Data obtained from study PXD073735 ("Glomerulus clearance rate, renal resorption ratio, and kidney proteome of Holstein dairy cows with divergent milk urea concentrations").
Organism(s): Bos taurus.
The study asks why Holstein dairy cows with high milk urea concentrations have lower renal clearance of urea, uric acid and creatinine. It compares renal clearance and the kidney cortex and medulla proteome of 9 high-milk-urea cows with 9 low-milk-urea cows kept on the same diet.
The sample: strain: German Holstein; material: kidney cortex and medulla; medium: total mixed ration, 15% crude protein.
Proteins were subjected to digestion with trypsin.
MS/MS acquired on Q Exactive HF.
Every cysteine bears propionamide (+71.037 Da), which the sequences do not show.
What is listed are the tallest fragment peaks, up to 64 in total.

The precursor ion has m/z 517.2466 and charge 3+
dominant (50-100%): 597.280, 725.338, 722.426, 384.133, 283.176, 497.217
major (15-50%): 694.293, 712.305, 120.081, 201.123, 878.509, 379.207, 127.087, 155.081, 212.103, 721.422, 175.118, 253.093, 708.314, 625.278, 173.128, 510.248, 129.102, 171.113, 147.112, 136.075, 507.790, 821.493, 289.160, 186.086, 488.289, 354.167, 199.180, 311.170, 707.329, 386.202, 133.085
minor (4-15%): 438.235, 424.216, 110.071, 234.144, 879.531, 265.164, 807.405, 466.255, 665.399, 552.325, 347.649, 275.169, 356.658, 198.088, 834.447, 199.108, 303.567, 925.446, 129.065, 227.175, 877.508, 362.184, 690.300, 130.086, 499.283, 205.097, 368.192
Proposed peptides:
#1 DHMIQSLQSMGFR: confident
Calculated mass: 1548.7177 Da
Matched intensity: 50%
Cleavages seen: 10 of 12
Observed mass: 1548.718 Da
Residues the ladder does not order: D1-H2, G11-F12
Peak identities: immonium H at 110.071, immonium F at 120.081, int. SL-CO at 173.128, y1+ at 175.118, int. SL at 201.123, int. GF at 205.097, b2+ at 253.093, b6-H2O++ at 347.649, y6-H2O++ at 354.167, b6++ at 356.658, y3-NH3+ at 362.184, y3+ at 379.207, b3+ at 384.133, b4+ at 497.217, y4+ at 510.248, y5+ at 597.280, b5+ at 625.278, b6-H2O+ at 694.293, y6-H2O+ at 707.329, y6-NH3+ at 708.314, b6+ at 712.305, y6+ at 725.338, y8+ at 925.446